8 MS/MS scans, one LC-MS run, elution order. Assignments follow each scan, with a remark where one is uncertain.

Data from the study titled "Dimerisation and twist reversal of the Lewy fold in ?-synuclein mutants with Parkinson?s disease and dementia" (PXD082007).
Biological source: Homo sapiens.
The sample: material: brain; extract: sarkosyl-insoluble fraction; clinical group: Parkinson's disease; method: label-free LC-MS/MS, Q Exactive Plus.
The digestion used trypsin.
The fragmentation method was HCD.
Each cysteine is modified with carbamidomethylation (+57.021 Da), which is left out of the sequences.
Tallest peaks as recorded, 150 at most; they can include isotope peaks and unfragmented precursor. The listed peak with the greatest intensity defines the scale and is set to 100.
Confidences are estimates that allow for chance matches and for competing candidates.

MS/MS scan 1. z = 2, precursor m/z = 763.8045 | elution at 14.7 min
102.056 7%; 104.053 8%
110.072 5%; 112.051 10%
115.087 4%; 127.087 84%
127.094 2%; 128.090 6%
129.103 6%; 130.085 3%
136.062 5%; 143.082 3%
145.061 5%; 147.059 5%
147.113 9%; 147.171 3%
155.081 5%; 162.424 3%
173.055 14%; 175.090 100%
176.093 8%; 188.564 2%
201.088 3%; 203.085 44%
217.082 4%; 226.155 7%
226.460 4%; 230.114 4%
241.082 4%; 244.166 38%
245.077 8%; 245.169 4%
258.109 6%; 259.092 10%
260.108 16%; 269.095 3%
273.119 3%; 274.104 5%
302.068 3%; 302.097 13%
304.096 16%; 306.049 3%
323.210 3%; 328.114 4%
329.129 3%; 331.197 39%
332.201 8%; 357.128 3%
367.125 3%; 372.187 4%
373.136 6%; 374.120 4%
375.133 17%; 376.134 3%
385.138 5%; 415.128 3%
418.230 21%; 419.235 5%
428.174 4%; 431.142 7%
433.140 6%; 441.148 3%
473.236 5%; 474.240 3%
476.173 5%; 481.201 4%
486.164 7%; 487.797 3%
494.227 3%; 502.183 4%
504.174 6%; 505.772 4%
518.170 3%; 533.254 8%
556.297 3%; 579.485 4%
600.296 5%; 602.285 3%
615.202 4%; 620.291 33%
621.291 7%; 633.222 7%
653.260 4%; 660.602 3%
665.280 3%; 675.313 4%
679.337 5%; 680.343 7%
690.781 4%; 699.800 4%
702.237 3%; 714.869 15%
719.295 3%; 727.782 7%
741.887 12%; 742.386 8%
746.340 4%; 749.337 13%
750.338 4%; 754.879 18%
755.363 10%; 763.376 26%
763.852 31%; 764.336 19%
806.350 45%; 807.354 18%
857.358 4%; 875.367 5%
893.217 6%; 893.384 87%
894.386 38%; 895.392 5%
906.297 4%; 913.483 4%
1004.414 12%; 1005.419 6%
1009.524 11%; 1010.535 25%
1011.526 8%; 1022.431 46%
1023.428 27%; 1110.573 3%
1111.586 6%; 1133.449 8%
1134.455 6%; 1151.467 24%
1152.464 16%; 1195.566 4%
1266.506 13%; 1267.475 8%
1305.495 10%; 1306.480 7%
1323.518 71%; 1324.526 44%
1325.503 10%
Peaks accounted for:
147.113  y1
244.166  y2
331.197  y3
418.230  y4
533.254  y5
620.291  y6
749.337  y7
806.350  y8
893.384  y9
1022.431  y10
1151.467  y11
1266.506  y12
1323.518  y13
727.782  y14^2
203.085  b2
260.108  b3
375.133  b4
504.174  b5
633.222  b6
906.297  b9
129.103  y1-H2O
130.085  y1-NH3
226.155  y2-H2O
602.285  y6-H2O
875.367  y9-H2O
1004.414  y10-H2O
1133.449  y11-H2O
1305.495  y13-H2O
1306.480  y13-NH3
653.260  y13-H2O^2
357.128  b4-H2O
486.164  b5-H2O
615.202  b6-H2O
702.237  b7-H2O
175.090  a2
145.061  internal SG
173.055  internal GD
217.082  internal ES
241.082  internal EE-H2O
245.077  internal DE
259.092  internal EE
274.104  internal ESG
302.097  internal GDE
304.096  internal MGD
374.120  internal DEE
431.142  internal GDEE
433.140  internal MGDE
102.056  Imm-E
104.053  Imm-M
176.093  a2+i
245.169  y2+i
332.201  y3+i
376.134  b4+i
419.235  y4+i
621.291  y6+i
750.338  y7+i
807.354  y8+i
894.386  y9+i
895.392  y9+2i
1005.419  y10-H2O+i
1023.428  y10+i
1134.455  y11-H2O+i
1152.464  y11+i
1324.526  y13+i
Putative peptide: AMGDEESGESDSSPK at M+1 - very strong

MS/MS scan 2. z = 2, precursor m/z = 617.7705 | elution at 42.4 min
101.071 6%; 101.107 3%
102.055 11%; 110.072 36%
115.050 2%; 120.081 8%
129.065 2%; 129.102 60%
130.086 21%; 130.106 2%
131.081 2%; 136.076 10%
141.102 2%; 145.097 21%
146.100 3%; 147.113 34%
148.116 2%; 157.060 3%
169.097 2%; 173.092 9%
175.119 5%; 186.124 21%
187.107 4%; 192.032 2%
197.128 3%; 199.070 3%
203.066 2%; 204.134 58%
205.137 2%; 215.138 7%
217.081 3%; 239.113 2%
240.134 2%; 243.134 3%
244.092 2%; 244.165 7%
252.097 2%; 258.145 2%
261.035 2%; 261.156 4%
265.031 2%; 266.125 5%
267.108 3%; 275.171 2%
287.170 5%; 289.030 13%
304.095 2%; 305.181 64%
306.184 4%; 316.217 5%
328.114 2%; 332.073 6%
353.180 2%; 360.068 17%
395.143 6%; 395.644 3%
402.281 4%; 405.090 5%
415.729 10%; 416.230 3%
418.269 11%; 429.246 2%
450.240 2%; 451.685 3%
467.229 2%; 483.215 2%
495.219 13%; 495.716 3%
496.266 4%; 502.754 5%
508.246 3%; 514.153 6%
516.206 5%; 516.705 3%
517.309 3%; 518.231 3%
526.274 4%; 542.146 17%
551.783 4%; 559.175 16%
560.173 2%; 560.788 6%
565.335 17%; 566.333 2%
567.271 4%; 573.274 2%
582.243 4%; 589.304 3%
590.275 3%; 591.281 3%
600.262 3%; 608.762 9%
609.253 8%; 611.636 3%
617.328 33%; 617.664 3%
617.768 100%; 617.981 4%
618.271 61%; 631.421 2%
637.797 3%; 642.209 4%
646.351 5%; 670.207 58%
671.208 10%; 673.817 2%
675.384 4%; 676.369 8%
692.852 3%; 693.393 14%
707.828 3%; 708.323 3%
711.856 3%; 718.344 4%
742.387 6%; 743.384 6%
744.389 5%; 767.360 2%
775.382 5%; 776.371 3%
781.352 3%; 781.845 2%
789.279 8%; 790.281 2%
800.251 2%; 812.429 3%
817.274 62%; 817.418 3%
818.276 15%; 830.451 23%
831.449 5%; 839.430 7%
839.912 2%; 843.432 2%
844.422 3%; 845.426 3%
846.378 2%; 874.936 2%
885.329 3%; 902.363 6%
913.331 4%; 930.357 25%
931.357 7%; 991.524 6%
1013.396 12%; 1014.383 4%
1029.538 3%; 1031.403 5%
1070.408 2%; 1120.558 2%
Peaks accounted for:
147.113  y1
204.134  y2
305.181  y3
418.269  y4
565.335  y5
670.207  b7
817.274  b8
930.357  b9
1031.403  b10
129.102  y1-H2O
130.086  y1-NH3
186.124  y2-H2O
187.107  y2-NH3
287.170  y3-H2O
676.369  y6-H2O
1013.396  b10-H2O
1070.408  b11-H2O
642.209  a7
789.279  a8
902.363  a9
608.762  parent-H2O^2
609.253  parent-NH3^2
617.768  parent^2
115.050  internal GG
197.128  internal IT-H2O
199.070  internal SE-H2O
215.138  internal IT
217.081  internal SE
101.107  Imm-K
102.055  Imm-E
120.081  Imm-F
130.106  y1-H2O+i
148.116  y1+i
205.137  y2+i
306.184  y3+i
566.333  y5+i
618.271  parent^2+i
671.208  b7+i
790.281  a8+i
818.276  b8+i
931.357  b9+i
Putative peptide: AS[Phospho]GGTSEFITGK - weak or ASGGT[Phospho]SEFITGK - weak or ASGGTS[Phospho]EFITGK - very weak
Positional isomers that this scan does not fully resolve.

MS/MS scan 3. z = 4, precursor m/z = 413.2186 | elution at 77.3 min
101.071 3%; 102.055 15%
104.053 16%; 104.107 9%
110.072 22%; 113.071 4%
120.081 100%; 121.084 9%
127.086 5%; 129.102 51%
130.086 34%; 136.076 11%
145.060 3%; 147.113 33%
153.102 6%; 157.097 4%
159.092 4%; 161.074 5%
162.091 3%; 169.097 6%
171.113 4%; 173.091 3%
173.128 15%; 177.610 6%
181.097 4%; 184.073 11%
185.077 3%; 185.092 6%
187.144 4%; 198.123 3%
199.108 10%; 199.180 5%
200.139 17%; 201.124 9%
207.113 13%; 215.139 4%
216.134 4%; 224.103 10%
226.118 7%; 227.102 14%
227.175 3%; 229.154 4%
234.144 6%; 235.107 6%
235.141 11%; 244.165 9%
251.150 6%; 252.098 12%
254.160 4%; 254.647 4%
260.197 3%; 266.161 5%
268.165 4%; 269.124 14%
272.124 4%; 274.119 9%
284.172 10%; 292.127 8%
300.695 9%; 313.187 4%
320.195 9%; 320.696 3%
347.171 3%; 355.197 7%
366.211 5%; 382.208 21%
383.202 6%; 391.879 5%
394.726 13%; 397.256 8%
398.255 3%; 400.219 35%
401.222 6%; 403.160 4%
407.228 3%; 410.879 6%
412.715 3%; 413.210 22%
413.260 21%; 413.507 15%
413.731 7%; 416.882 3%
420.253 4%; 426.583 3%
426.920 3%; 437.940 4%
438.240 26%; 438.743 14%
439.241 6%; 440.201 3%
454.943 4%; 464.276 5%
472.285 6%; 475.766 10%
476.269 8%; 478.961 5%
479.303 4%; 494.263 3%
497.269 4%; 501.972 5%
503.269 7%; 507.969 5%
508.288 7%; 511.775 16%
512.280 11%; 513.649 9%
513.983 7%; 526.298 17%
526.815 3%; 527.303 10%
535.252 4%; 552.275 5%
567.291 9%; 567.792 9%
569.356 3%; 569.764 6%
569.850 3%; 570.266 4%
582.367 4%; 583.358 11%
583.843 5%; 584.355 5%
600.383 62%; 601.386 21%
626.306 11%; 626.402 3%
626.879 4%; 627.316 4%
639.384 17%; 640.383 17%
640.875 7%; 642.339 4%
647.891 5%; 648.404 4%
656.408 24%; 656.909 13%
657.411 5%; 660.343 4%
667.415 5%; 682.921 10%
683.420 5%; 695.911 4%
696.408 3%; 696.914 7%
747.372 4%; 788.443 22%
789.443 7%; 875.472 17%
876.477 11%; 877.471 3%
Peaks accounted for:
147.113  y1
234.144  y2
600.383  y5
300.695  y5^2
366.211  y6^2
788.443  y7
394.726  y7^2
875.472  y8
438.240  y8^2
511.775  y9^2
416.882  y11^3
216.134  b2
313.187  b3
157.097  b3^2
400.219  b4
497.269  b5
129.102  y1-H2O
130.086  y1-NH3
582.367  y5-H2O
583.358  y5-NH3
567.291  y10-H2O^2
198.123  b2-H2O
199.108  b2-NH3
382.208  b4-H2O
412.715  parent^4
145.060  internal SG
173.128  internal IS-CO
185.092  internal SP
201.124  internal IS
207.113  internal FS-CO
227.102  internal PE
235.107  internal FS
254.160  internal PR
272.124  internal SPS
274.119  internal FSG-H2O
292.127  internal FSG
102.055  Imm-E
104.053  Imm-M
120.081  Imm-F
121.084  Imm-F+i
401.222  b4+i
438.743  y8^2+i
439.241  y8^2+2i
512.280  y9^2+i
567.792  y10-H2O^2+i
601.386  y5+i
789.443  y7+i
876.477  y8+i
Putative peptide: KSPSPEFSGMPRISK at M+2 - very strong

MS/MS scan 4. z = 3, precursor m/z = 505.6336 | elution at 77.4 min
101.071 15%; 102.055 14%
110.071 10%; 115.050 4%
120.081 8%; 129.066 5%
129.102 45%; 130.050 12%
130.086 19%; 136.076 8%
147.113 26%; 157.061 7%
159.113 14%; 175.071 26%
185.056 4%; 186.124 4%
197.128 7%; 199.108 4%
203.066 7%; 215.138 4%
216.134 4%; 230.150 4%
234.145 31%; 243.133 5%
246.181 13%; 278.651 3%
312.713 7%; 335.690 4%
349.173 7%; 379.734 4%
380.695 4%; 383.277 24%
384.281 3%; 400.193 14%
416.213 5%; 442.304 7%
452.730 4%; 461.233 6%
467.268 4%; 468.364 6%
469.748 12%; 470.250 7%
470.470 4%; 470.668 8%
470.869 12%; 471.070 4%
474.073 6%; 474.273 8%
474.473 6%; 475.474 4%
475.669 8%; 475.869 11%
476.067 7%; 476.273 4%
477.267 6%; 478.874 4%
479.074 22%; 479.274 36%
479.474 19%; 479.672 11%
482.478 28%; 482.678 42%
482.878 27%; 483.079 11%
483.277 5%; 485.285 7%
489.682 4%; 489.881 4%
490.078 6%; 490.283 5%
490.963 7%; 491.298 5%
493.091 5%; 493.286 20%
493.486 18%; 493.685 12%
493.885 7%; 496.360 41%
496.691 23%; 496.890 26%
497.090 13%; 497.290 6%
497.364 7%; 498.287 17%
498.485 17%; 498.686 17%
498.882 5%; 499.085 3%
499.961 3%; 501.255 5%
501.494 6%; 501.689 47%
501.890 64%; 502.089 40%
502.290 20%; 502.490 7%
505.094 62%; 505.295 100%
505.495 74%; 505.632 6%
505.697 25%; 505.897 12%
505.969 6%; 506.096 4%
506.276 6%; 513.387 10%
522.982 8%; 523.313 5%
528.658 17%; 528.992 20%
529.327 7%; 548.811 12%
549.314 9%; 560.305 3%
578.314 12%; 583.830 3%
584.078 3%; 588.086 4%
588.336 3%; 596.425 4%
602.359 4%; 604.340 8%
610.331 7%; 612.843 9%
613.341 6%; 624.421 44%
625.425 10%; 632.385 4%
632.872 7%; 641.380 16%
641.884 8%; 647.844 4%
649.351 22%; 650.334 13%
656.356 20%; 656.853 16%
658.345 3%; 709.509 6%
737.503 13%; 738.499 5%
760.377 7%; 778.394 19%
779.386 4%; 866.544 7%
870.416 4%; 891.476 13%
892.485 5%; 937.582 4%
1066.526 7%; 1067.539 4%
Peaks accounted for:
147.113  y1
234.145  y2
349.173  y3
477.267  y4
578.314  y5
649.351  y6
778.394  y7
891.476  y8
383.277  b3
496.360  b4
624.421  b5
312.713  b5^2
737.503  b6
866.544  b7
937.582  b8
641.380  b11^2
129.102  y1-H2O
130.086  y1-NH3
216.134  y2-H2O
560.305  y5-H2O
760.377  y7-H2O
380.695  y7-H2O^2
632.872  b11-NH3^2
468.364  a4
596.425  a5
709.509  a6
499.961  parent-NH3^3
505.632  parent^3
416.213  internal ATKN[Deamidated]
101.071  Imm-Q
102.055  Imm-E
384.281  b3+i
505.969  parent^3+i
625.425  b5+i
641.884  b11^2+i
738.499  b6+i
892.485  y8+i
Putative peptide: RLLLQLEATKN[Deamidated]SK - very strong

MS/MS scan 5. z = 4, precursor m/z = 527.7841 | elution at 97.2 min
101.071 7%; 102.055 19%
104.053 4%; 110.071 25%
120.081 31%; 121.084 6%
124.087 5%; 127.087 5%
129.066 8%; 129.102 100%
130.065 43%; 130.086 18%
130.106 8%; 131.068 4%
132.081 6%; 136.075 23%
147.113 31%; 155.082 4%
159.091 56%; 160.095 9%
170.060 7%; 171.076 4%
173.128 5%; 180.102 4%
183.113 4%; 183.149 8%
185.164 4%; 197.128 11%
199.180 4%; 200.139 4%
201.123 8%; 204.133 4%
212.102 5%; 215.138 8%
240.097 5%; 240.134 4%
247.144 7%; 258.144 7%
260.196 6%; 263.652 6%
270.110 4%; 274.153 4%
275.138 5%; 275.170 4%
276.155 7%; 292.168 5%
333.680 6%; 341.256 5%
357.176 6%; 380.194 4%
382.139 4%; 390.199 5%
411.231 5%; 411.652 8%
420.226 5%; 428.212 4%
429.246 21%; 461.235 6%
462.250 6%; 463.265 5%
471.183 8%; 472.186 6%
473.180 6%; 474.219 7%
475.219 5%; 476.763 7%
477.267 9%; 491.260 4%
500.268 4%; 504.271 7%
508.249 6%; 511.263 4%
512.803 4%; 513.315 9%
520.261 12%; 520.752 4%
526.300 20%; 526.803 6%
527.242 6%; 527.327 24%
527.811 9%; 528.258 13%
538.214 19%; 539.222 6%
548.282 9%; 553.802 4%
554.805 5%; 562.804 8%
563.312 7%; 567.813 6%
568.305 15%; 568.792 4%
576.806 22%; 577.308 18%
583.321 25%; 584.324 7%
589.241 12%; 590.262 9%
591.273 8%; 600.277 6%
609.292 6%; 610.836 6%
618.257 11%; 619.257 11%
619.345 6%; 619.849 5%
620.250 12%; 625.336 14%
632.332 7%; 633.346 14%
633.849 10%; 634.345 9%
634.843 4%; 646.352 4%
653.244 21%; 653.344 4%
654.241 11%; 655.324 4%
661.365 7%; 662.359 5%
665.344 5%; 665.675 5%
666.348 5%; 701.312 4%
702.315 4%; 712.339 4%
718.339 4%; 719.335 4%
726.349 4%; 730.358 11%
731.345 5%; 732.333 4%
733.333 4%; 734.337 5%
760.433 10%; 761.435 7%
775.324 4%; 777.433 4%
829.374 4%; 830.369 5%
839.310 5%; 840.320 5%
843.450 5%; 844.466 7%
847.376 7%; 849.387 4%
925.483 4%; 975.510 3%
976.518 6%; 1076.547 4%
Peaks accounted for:
147.113  y1
204.133  y2
275.170  y3
429.246  y5
263.652  y6^2
583.321  y7
292.168  y7^2
730.358  y8
843.450  y9
625.336  b6
925.483  b9
520.261  b10^2
576.806  b11^2
633.346  b12^2
129.102  y1-H2O
130.086  y1-NH3
258.144  y3-NH3
171.076  b2-H2O
508.249  b5-H2O
511.263  b10-H2O^2
380.194  internal PPGAG
104.053  Imm-M
110.071  Imm-H
130.106  y1-H2O+i
577.308  b11^2+i
584.324  y7+i
633.849  b12^2+i
634.345  b12^2+2i
634.843  b12^2+3i
Putative peptide: STHSLVGDKNIILM[Oxidation]GPPGAGK - very strong

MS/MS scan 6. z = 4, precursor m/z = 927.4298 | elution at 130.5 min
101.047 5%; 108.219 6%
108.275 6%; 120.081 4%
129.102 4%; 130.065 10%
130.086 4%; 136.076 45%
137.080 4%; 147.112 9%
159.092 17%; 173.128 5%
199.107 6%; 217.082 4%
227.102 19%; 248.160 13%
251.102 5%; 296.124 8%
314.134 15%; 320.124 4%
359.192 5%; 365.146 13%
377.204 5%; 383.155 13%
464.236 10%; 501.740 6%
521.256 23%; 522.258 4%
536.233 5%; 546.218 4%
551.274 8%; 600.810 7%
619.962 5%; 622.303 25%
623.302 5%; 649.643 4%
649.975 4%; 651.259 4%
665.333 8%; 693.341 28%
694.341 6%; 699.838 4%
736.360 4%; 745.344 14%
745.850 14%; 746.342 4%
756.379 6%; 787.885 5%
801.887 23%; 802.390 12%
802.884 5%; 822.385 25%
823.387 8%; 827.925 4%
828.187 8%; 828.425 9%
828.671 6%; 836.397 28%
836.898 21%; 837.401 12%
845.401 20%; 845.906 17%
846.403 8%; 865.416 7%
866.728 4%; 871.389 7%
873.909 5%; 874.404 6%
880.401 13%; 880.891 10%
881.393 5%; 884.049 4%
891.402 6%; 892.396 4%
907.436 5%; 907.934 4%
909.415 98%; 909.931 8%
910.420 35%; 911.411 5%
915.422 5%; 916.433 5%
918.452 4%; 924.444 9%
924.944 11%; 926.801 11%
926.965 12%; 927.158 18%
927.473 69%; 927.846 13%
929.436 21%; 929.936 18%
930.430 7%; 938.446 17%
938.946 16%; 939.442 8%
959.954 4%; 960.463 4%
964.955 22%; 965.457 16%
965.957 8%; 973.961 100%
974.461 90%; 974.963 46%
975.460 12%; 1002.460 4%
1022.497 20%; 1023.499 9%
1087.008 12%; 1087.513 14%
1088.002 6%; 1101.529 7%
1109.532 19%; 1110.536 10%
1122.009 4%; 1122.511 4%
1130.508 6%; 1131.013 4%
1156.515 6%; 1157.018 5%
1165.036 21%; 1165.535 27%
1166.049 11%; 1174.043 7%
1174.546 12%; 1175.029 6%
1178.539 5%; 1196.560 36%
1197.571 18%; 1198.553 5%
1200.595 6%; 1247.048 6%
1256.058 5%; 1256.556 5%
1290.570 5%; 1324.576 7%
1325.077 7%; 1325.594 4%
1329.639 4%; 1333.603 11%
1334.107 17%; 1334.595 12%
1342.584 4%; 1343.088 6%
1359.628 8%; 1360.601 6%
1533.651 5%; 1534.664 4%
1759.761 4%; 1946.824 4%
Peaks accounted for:
147.112  y1
248.160  y2
377.204  y3
464.236  y4
521.256  y5
622.303  y6
693.341  y7
822.385  y8
909.415  y9
1022.497  y10
1109.532  y11
1196.560  y12
1359.628  y13
1759.761  y17
880.401  y17^2
865.416  b7
1002.460  b8
501.740  b8^2
1101.529  b9
551.274  b9^2
1200.595  b10
600.810  b10^2
1329.639  b11
665.333  b11^2
745.344  b12^2
801.887  b13^2
845.401  b14^2
938.446  b15^2
973.961  b16^2
649.643  b16^3
1087.008  b18^2
1130.508  b19^2
1174.043  b20^2
1342.584  b23^2
129.102  y1-H2O
130.086  y1-NH3
359.192  y3-H2O
891.402  y9-H2O
1178.539  y12-H2O
871.389  y17-H2O^2
836.397  b14-H2O^2
929.436  b15-H2O^2
964.955  b16-H2O^2
1165.036  b20-H2O^2
1247.048  b21-NH3^2
1290.570  b22-NH3^2
1333.603  b23-H2O^2
199.107  internal PE-CO
217.082  internal ES
227.102  internal PE
251.102  internal SY
296.124  internal PES-H2O
314.134  internal PES
651.259  internal PESSYS
136.076  Imm-Y
159.092  Imm-W
137.080  Imm-Y+i
522.258  y5+i
623.302  y6+i
649.975  b16^3+i
694.341  y7+i
745.850  b12^2+i
802.390  b13^2+i
823.387  y8+i
836.898  b14-H2O^2+i
837.401  b14-H2O^2+2i
845.906  b14^2+i
846.403  b14^2+2i
910.420  y9+i
929.936  b15-H2O^2+i
930.430  b15-H2O^2+2i
938.946  b15^2+i
939.442  b15^2+2i
965.457  b16-H2O^2+i
965.957  b16-H2O^2+2i
974.461  b16^2+i
974.963  b16^2+2i
975.460  b16^2+3i
1023.499  y10+i
1087.513  b18^2+i
1110.536  y11+i
1131.013  b19^2+i
1165.535  b20-H2O^2+i
1174.546  b20^2+i
1197.571  y12+i
1334.107  b23-H2O^2+i
1343.088  b23^2+i
Putative peptide: AELREHEHVVECISWAPESSYSSISEATGSETK at M+1 - very strong

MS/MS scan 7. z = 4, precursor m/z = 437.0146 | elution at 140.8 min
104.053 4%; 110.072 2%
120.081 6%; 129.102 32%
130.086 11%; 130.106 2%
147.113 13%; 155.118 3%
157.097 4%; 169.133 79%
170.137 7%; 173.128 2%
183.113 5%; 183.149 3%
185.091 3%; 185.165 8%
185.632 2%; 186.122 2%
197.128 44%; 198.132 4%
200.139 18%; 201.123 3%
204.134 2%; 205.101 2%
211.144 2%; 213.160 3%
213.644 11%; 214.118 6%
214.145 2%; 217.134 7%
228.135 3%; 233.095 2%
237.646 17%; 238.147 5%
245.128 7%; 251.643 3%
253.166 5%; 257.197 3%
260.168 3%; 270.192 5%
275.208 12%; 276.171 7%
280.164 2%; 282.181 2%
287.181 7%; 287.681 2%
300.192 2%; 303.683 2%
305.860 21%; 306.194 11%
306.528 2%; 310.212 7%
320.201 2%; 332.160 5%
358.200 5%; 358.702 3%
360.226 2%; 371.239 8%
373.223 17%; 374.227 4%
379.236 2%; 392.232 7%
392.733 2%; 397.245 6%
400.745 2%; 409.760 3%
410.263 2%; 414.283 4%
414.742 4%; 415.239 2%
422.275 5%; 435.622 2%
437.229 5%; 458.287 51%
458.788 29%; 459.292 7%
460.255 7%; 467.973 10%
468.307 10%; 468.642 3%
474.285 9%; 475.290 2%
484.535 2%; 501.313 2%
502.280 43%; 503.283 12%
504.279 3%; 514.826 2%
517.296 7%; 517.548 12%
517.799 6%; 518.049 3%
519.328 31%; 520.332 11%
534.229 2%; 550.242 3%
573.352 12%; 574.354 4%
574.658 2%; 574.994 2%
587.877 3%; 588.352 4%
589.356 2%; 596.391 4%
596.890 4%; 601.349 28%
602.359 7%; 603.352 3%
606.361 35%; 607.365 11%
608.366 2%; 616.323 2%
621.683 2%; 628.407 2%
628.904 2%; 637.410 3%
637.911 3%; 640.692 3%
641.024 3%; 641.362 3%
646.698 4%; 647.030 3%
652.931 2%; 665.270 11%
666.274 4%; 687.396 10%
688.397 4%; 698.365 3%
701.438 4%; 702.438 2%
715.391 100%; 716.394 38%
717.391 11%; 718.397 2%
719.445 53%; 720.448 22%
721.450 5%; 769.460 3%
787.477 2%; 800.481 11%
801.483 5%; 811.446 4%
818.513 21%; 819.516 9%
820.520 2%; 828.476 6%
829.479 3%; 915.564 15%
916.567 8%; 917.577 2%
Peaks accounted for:
147.113  y1
275.208  y2
422.275  y3
519.328  y4
260.168  y4^2
606.361  y5
303.683  y5^2
719.445  y6
360.226  y6^2
818.513  y7
409.760  y7^2
915.564  y8
458.287  y8^2
305.860  y8^3
514.826  y9^2
270.192  b2
371.239  b3
186.122  b3^2
502.280  b4
251.643  b4^2
601.349  b5
715.391  b6
358.200  b6^2
828.476  b7
414.742  b7^2
129.102  y1-H2O
130.086  y1-NH3
257.197  y2-H2O
588.352  y5-H2O
701.438  y6-H2O
253.166  b2-NH3
698.365  b6-NH3
811.446  b7-NH3
474.285  a4
573.352  a5
687.396  a6
800.481  a7
157.097  internal SP-CO
169.133  internal PV-CO
173.128  internal IS-CO
183.113  internal IS-H2O
183.149  internal LP-CO
185.091  internal SP
185.165  internal VI-CO
197.128  internal PV
200.139  internal NL-CO
201.123  internal IS
205.101  internal TM-CO
211.144  internal LP
213.160  internal VI
214.118  internal VN
217.134  internal PF-CO
228.135  internal NL
233.095  internal TM
245.128  internal PF
276.171  internal FK
282.181  internal VIS-H2O
300.192  internal VIS
310.212  internal LPV
332.160  internal SPF
373.223  internal PFK
397.245  internal PVIS
460.255  internal SPFK
641.362  internal PVISPF
104.053  Imm-M
120.081  Imm-F
130.106  y1-H2O+i
170.137  internal PV-CO+i
198.132  internal PV+i
306.194  y8^3+i
306.528  y8^3+2i
358.702  b6^2+i
374.227  internal PFK+i
410.263  y7^2+i
415.239  b7^2+i
458.788  y8^2+i
459.292  y8^2+2i
475.290  a4+i
503.283  b4+i
520.332  y4+i
574.354  a5+i
589.356  y5-H2O+i
607.365  y5+i
608.366  y5+2i
688.397  a6+i
702.438  y6-H2O+i
716.394  b6+i
717.391  b6+2i
718.397  b6+3i
720.448  y6+i
721.450  y6+2i
801.483  a7+i
819.516  y7+i
820.520  y7+2i
829.479  b7+i
916.567  y8+i
917.577  y8+2i
Putative peptide: IRTMVNLPVISPFKK at M+2 - very strong

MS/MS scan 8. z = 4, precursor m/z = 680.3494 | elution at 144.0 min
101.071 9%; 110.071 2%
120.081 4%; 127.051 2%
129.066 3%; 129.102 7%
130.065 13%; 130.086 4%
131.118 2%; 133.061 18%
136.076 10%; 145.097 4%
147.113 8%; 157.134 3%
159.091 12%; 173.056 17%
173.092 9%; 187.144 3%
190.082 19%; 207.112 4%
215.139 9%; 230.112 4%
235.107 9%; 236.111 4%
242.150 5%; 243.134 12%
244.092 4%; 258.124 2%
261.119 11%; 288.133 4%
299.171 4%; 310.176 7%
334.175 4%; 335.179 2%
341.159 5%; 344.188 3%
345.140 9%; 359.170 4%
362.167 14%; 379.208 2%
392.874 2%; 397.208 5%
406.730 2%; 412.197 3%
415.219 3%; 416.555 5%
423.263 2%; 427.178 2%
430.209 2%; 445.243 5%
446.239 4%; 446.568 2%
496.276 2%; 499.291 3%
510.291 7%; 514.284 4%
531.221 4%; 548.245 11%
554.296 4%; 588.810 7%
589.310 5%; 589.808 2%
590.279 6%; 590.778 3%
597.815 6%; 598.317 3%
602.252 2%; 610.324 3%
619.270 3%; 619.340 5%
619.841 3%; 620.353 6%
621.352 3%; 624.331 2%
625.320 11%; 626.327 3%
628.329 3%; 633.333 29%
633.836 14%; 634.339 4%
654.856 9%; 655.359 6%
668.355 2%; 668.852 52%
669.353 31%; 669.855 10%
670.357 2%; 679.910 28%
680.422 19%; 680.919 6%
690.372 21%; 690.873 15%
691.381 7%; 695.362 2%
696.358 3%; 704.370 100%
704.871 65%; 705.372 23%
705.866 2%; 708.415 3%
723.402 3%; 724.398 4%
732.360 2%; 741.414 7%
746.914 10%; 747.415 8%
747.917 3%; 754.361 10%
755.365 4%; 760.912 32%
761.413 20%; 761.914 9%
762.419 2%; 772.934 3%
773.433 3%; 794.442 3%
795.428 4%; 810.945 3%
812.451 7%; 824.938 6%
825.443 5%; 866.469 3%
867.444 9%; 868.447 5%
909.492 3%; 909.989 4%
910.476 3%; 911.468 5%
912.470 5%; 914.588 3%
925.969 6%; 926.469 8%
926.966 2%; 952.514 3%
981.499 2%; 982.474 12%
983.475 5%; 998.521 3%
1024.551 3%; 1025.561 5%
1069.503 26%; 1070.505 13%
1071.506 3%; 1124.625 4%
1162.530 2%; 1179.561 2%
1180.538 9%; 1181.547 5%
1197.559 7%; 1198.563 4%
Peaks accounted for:
147.113  y1
310.176  y2
423.263  y3
510.291  y4
625.320  y5
754.361  y6
867.444  y7
982.474  y8
1069.503  y9
1197.559  y10
554.296  b10^2
597.815  b11^2
633.333  b12^2
668.852  b13^2
446.239  b13^3
704.370  b14^2
760.912  b15^2
824.938  b16^2
925.969  b18^2
129.102  y1-H2O
130.086  y1-NH3
1179.561  y10-H2O
1180.538  y10-NH3
590.279  y10-H2O^2
588.810  b11-H2O^2
624.331  b12-H2O^2
695.362  b14-H2O^2
215.139  internal LE-CO
230.112  internal SAA
242.150  internal LQ
243.134  internal LE
101.071  Imm-Q
136.076  Imm-Y
589.310  b11-H2O^2+i
589.808  b11-H2O^2+2i
590.778  y10-H2O^2+i
598.317  b11^2+i
626.327  y5+i
633.836  b12^2+i
634.339  b12^2+2i
669.353  b13^2+i
669.855  b13^2+2i
670.357  b13^2+3i
704.871  b14^2+i
705.372  b14^2+2i
755.365  y6+i
761.413  b15^2+i
761.914  b15^2+2i
762.419  b15^2+3i
825.443  b16^2+i
868.447  y7+i
926.469  b18^2+i
926.966  b18^2+2i
983.475  y8+i
1070.505  y9+i
1071.506  y9+2i
1181.547  y10-NH3+i
1198.563  y10+i
Putative peptide: RGSVRSLSTYSAAALQSDLEDSLYK at M+1 - very strong